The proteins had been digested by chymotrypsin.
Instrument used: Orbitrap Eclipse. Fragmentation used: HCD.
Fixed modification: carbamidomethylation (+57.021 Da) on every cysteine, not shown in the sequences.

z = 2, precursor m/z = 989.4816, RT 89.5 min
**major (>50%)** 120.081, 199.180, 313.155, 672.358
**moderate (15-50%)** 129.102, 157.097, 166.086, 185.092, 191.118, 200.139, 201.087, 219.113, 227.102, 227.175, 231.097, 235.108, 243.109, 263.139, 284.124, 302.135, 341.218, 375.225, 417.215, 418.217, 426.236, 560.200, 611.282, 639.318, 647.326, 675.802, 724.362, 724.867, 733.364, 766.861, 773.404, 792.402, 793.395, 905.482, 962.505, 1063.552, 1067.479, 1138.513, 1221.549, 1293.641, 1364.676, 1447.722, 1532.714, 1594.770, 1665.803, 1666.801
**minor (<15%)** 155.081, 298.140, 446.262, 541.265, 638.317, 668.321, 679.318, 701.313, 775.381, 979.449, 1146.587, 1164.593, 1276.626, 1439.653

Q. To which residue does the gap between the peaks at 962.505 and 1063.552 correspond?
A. That is a gap of 101.047, so it matches threonine (T) (residue mass 101.048).

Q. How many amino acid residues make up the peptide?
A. 18 amino acid residues.

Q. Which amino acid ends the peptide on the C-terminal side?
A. Phenylalanine, F.

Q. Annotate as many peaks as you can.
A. immonium F 120.081, a2 199.180, y2 313.155, TEA internal 302.135, b8 905.482, b13 1364.676, b7 792.402, b2 227.175, TE internal 231.097, AF-28 internal 191.118, b12 1293.641, b16 iso1 1666.801, b15 1594.770, TEA-18 internal 284.124, b14-18^2 iso1 724.867, b16 1665.803, EA internal 201.087, NQ internal 243.109, AF internal 219.113, y1 166.086, b14-18 1447.722, b10 1063.552, b14-18^2 724.362, b9 962.505, b12^2 647.326, b14^2 733.364, b3 341.218, b11-18 1146.587, b12-17 1276.626, b7-17 775.381, b11 1164.593, b6-17 638.317

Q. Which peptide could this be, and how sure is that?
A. LINQGEHLGTTEATEAFF
Estimated confidence: almost certain, 99%

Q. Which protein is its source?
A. Coatomer subunit gamma-1 (COPG1, Q9Y678), residues 54 to 71.

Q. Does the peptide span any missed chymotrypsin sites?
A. n = 3; after L1, L8 and F17.

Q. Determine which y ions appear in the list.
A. y1 and y2.

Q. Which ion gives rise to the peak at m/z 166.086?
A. m/z 166.086 = y1; the last residue (F), charge 1+.